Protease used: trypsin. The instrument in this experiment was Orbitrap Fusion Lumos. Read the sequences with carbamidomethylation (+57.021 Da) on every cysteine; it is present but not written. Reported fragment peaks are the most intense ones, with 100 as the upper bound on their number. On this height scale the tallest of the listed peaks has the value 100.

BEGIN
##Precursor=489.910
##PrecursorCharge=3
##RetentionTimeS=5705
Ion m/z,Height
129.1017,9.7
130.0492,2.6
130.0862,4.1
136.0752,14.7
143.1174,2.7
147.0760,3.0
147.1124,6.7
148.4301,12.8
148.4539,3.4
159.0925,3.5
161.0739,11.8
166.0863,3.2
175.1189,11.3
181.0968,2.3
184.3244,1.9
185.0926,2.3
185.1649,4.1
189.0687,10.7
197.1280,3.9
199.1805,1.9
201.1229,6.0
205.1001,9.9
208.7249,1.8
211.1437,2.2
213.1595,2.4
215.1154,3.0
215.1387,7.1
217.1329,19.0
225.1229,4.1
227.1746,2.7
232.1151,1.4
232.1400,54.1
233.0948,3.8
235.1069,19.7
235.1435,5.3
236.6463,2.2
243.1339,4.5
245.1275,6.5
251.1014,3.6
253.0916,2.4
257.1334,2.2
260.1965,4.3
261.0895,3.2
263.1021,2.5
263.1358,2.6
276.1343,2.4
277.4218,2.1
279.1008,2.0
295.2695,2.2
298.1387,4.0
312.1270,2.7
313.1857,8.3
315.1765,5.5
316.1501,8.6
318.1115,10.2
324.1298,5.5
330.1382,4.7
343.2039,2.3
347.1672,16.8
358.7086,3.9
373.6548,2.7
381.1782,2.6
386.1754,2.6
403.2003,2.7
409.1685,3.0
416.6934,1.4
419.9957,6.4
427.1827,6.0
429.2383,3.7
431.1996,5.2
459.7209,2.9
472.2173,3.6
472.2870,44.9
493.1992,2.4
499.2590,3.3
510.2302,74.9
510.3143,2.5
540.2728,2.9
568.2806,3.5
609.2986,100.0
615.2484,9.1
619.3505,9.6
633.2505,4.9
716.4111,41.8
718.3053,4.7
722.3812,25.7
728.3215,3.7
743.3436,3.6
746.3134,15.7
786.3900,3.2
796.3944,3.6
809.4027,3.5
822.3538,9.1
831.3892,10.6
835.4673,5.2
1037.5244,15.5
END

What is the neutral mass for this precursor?
That works out to 1466.708 Da: (m/z − 1.00728) × 3.

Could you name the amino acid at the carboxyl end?
Arginine, written R.

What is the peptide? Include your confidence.
#1 GMELSDLIVYDGR 99%

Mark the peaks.
175.1189: y1, 232.1400: y2, 347.1672: y3, 510.2302: y4, 609.2986: y5, 722.3812: y6, 835.4673: y7, 1037.5244: y9, 189.0687: b2, 318.1115: b3, 431.1996: b4, 633.2505: b6, 215.1154: y2-NH3, 330.1382: y3-NH3, 493.1992: y4-NH3, 615.2484: b6-H2O, 728.3215: b7-H2O, 161.0739: a2, 403.2003: a4, 185.1649: internal-IV-CO, 199.1805: internal-LI-CO, 201.1229: internal-LS, 213.1595: internal-IV, 215.1387: internal-EL-CO, 225.1229: internal-EL-H2O, 227.1746: internal-LI, 233.0948: internal-ME-CO, 243.1339: internal-EL, 261.0895: internal-ME, 298.1387: internal-LSD-H2O, 316.1501: internal-LSD, 136.0752: imm(Y)